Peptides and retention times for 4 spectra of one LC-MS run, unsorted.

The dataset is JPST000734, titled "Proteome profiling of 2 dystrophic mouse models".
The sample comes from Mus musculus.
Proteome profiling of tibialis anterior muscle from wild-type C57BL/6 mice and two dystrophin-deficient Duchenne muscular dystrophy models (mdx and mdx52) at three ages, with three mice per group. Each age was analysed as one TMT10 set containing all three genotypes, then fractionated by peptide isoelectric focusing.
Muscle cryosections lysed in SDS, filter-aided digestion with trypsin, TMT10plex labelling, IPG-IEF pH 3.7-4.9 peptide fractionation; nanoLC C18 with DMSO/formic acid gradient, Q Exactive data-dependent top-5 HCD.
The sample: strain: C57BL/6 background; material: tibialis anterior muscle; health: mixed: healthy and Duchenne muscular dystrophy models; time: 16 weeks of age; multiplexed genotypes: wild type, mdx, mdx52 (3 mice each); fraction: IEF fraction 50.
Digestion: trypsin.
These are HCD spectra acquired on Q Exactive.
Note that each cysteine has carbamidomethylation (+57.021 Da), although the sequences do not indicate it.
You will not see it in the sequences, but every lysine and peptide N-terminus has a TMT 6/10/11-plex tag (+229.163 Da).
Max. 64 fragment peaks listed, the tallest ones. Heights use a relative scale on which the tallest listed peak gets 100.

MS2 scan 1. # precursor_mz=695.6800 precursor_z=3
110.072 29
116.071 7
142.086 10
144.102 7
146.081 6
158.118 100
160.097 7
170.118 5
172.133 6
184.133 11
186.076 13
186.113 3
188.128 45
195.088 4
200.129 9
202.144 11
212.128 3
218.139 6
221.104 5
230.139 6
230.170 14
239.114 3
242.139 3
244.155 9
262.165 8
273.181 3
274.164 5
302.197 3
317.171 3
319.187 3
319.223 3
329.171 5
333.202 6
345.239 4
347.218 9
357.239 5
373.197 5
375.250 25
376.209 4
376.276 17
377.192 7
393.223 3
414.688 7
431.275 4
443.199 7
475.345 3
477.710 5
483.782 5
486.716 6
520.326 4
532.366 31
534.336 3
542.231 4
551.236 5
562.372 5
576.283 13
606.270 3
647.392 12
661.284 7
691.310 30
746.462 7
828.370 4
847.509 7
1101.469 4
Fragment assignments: 376.28 is y1+ +K | 475.35 is y2+ +V | 532.37 is y3+ +G | 647.39 is y4+ +D | 746.46 is y5+ +V | 847.51 is y6+ +T | 576.28 is b4+ | 691.31 is b5+ +D | 828.37 is b6+ +H | 414.69 is b6++ | 443.20 is b7++ +G | 486.72 is b8++ +S | 1101.47 is b9+ +E | 551.24 is b9++ | 483.78 is y7-H2O++ | 477.71 is b8-H2O++ | 542.23 is b9-H2O++ | 661.28 is b11-H2O++ | 110.07 is immonium H | 230.17 is intact tag
Ranked matches:
- GSSDDHGSEHTVDGVK: almost certain
Elution time: 17.6 minutes

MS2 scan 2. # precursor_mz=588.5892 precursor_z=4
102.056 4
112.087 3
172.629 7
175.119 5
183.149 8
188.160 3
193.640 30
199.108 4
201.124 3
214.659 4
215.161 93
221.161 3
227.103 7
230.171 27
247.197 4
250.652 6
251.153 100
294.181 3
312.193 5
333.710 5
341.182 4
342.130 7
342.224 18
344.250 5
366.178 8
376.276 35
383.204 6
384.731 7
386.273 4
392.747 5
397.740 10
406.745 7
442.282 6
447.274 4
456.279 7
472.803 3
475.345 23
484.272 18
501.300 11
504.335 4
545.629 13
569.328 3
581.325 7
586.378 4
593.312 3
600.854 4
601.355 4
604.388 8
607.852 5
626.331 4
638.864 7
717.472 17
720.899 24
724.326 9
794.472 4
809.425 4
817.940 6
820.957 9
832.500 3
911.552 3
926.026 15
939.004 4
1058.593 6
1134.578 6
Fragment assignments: 376.28 is y1+ +K | 475.35 is y2+ +V | 604.39 is y3+ +E | 717.47 is y4+ +L | 832.50 is y5+ +D | 1058.59 is y7+ +PE | 607.85 is y8++ +R | 720.90 is y10++ +PE | 820.96 is y12++ +TV | 926.03 is y14++ +PI | 386.27 is b1+ +R | 193.64 is b1++ | 501.30 is b2+ +D | 251.15 is b2++ | 406.75 is b5++ +PIT | 911.55 is b6+ +V | 456.28 is b6++ | 569.33 is b8++ +PE | 817.94 is b12++ | 545.63 is b12+++ | 939.00 is b14++ +LE | 586.38 is y3-H2O+ | 294.18 is y3-NH3++ | 484.27 is b2-NH3+ | 581.33 is b3-NH3+ | 794.47 is b5-H2O+ | 397.74 is b5-H2O++ | 447.27 is b6-H2O++ | 638.86 is b9-NH3++ | 809.43 is b12-NH3++ | 199.11 is internal-PE-CO | 201.12 is internal-TV | 227.10 is internal-PE | 312.19 is internal-PIT | 342.13 is internal-PED | 383.20 is internal-PER | 724.33 is internal-PERPED | 102.06 is immonium E | 112.09 is immonium R-NH3 | 230.17 is intact tag
Ranked matches:
- RDPITVPERPEDLEVK: almost certain
Elution time: 40.7 minutes

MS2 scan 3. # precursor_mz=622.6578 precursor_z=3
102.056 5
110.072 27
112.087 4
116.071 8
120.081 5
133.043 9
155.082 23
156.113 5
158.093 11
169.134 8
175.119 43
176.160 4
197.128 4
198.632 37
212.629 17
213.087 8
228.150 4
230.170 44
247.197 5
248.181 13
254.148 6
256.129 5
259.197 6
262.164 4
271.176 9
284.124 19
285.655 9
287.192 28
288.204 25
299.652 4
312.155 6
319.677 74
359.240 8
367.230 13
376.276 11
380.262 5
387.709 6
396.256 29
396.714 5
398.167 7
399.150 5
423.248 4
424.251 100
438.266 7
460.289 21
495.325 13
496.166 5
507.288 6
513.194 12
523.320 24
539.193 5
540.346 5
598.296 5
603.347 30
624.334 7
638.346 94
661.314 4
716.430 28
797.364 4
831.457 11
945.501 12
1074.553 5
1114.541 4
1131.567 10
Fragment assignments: 175.12 is y1+ +R | 288.20 is y2+ +L | 359.24 is y3+ +A | 460.29 is y4+ +T | 603.35 is y5+ +E[Methyl] | 716.43 is y6+ +L | 831.46 is y7+ +D | 945.50 is y8+ +N | 1074.55 is y9+ +E | 1131.57 is y10+ +G | 287.19 is b1+ +G | 424.25 is b2+ +H | 212.63 is b2++ | 523.32 is b3+ +V | 262.16 is b3++ | 638.35 is b4+ +D | 319.68 is b4++ | 396.71 is b6++ +PG | 158.09 is y1-NH3+ | 271.18 is y2-NH3+ | 1114.54 is y10-NH3+ | 387.71 is b6-H2O++ | 259.20 is a1+ | 396.26 is a2+ | 495.33 is a3+ | 155.08 is internal-PG | 213.09 is internal-DP | 284.12 is internal-PGE | 312.16 is internal-VDP | 398.17 is internal-PGEN | 399.15 is internal-DPGE | 513.19 is internal-PGEND | 102.06 is immonium E | 110.07 is immonium H | 112.09 is immonium R-NH3 | 230.17 is intact tag
Ranked matches:
- GHVDPGENDLE[Methyl]TALR: highly likely
Elution time: 39.3 minutes

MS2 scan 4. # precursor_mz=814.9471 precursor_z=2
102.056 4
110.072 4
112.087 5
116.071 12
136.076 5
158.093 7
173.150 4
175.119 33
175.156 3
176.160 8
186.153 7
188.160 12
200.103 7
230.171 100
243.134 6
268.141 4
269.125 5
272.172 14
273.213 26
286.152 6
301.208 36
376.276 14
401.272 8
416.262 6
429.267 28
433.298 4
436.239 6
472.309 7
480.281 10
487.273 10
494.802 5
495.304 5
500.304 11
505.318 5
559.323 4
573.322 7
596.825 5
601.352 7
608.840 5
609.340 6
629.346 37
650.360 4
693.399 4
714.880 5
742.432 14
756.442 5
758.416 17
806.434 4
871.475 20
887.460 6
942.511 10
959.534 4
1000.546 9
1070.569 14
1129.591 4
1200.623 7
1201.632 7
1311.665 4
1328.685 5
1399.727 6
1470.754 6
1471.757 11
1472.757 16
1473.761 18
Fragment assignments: 175.12 is y1+ +R | 416.26 is y3+ +LQ | 559.32 is y4+ +E[Methyl] | 758.42 is y6+ +AQ | 887.46 is y7+ +E | 1000.55 is y8+ +L | 1129.59 is y9+ +E | 1200.62 is y10+ +A | 1328.69 is y11+ +Q | 301.21 is b1+ +A | 429.27 is b2+ +Q | 500.30 is b3+ +A | 629.35 is b4+ +E | 742.43 is b5+ +L | 871.48 is b6+ +E | 942.51 is b7+ +A | 1070.57 is b8+ +Q | 158.09 is y1-NH3+ | 286.15 is y2-NH3+ | 1311.67 is y11-NH3+ | 273.21 is a1+ | 401.27 is a2+ | 472.31 is a3+ | 601.35 is a4+ | 806.43 is parent-NH3++ | 200.10 is internal-QA | 243.13 is internal-EL | 102.06 is immonium E | 112.09 is immonium R-NH3 | 230.17 is intact tag | 1201.63 is y10+ isotope
Ranked matches:
- AQAELEAQE[Methyl]LQR: highly likely
Elution time: 39.6 minutes